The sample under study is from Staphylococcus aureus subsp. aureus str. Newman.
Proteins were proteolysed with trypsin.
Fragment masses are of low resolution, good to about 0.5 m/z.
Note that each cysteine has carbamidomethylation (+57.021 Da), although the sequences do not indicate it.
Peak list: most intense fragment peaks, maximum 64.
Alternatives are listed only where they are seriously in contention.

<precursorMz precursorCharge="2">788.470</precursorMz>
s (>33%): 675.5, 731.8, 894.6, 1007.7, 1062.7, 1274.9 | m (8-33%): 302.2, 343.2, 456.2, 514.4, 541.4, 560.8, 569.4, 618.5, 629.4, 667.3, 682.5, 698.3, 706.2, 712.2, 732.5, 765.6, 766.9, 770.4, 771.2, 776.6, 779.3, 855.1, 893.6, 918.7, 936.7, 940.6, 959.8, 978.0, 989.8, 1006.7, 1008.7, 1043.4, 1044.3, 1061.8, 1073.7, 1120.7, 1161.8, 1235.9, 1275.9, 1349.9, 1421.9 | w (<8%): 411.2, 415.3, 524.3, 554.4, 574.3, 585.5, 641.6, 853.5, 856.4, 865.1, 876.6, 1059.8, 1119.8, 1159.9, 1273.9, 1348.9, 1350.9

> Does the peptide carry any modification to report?
Yes, it carries a heavy SILAC label on K8 and a heavy SILAC label on K13.

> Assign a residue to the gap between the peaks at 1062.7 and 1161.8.
The residue matching the gap of 99.1 is valine (V), residue mass 99.1.

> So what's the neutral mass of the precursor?
Computed: 1574.925 Da. Method: (m/z − 1.00728) × 2.

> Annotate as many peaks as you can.
302.2,y2
415.3,y3
456.2,b4
514.4,y4
541.4,a5
569.4,b5
618.5,y10++
629.4,y5
675.5,y11++
682.5,b6
731.8,y12++
765.6,y6
876.6,y7-H2O
894.6,y7
1007.7,y8
1008.7,y8 iso1
1062.7,b9
1120.7,y9
1161.8,b10
1235.9,y10
1274.9,b11
1275.9,b11 iso1
1349.9,y11
1350.9,y11 iso1
1421.9,b12

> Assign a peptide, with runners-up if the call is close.
ILNDILEK[+8.0142]DVIFK[+8.0142], 99%

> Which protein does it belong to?
Aerobactin biosynthesis IucA/IucC family protein (NWMN_2082, A0A0H3K9S8), residues 367 to 379.

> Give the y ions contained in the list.
y2, y3, y4, y5, y6, y7, y8, y9, y10, y11 and y12.

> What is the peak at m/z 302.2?
m/z 302.2 corresponds to y2, i.e. the last 2 residues (FK), charge 1+.